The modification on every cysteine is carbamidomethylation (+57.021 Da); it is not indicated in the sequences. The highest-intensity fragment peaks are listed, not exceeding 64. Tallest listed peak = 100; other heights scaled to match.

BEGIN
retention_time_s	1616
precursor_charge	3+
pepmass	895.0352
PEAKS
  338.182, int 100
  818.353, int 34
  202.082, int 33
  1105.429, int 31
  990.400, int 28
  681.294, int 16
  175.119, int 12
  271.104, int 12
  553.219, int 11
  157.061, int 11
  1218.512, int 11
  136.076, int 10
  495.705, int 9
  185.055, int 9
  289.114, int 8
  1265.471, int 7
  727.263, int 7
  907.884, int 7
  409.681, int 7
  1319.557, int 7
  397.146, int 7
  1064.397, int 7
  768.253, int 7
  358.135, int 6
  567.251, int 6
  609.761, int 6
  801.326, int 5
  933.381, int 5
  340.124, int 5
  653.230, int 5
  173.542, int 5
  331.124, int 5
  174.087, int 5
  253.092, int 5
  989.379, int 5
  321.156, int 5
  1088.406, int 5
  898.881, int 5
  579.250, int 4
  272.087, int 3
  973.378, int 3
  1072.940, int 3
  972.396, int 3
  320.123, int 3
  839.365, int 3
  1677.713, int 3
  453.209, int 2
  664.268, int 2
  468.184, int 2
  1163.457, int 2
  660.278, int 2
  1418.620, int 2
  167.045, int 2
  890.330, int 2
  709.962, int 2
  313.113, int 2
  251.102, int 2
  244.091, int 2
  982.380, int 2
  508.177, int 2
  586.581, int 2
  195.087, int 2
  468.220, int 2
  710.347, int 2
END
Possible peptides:
1. SNSSYSNEHGSDVTLN(deam)GDHNNDYR	99%
Mods: deamidation on N16; Formula: C107H155N35O47; Mass error: +0.9 ppm; Share of listed intensity explained: 85%; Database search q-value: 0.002; Residues the ladder does not order: S1-N2, S4-Y5, S6-E8, G10-D12
Ions assigned: 136.08 [Y immonium], 174.09 [a2], 175.12 [y1], 185.06 [b2-NH3], 195.09 [internal-HG], 202.08 [b2], 244.09 [internal-NE], 251.10 [internal-SY], 253.09 [internal-DH], 271.10 [b3-H2O], 272.09 [b3-NH3], 289.11 [b3], 313.11 [internal-SNE-H2O], 321.16 [y2-NH3], 331.12 [internal-SNE], 338.18 [y2], 358.14 [b4-H2O], 397.15 [internal-HGSD], 409.68 [y6^2], 453.21 [y3], 468.18 [internal-SNEH], 495.71 [y8^2], 553.22 [y9^2], 567.25 [y4], 609.76 [y10^2], 660.28 [y11^2], 664.27 [y5-NH3], 681.29 [y5], 801.33 [y6-NH3], 818.35 [y6], 839.37 [y15^2], 898.88 [y16-H2O^2], 907.88 [y16^2], 933.38 [y7], 973.38 [y8-NH3], 990.40 [y8], 1072.94 [y19^2], 1088.41 [y9-NH3], 1105.43 [y9], 1218.51 [y10], 1265.47 [b12], 1319.56 [y11], 1418.62 [y12], 1677.71 [y15]

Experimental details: The sample was digested using trypsin. The measurements were made on Orbitrap Fusion.